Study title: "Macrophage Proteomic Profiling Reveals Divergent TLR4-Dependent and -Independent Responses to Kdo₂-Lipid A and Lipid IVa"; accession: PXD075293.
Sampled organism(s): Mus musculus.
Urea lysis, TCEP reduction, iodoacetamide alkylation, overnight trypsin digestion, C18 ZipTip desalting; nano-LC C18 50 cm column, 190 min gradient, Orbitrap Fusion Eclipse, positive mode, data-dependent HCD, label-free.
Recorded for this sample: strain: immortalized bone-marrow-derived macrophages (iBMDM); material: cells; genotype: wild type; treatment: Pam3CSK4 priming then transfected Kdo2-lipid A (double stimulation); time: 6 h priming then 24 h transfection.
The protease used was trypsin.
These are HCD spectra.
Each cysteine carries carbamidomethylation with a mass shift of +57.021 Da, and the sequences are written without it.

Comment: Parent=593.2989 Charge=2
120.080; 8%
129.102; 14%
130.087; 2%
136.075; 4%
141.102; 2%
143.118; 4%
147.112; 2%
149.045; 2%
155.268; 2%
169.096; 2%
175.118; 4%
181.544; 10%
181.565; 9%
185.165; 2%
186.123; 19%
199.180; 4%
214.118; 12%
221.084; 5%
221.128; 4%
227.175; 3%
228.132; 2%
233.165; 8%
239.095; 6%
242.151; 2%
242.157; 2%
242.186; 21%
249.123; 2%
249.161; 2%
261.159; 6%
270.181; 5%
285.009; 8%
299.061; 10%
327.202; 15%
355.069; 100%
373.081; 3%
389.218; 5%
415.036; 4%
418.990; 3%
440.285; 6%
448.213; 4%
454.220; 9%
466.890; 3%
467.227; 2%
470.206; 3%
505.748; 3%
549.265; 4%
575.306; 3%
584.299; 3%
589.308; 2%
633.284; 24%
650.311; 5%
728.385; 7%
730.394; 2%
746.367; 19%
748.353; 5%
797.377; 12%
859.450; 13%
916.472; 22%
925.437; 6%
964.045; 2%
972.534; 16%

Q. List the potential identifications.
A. FLQFTTGTDR
Confidence in the match: 99%
Could also be: none found

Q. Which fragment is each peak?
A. 633.284 (y6-NH3), 797.377 (y7), 454.220 (y8-H2O++), 120.080 (F immonium), 233.165 (a2), 261.159 (b2), 925.437 (y8), 650.311 (y6), 389.218 (b3), 549.265 (y5), 448.213 (y4), 175.118 (y1)

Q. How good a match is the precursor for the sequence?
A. Against the calculated m/z of 593.2986, the error is +0.6 ppm.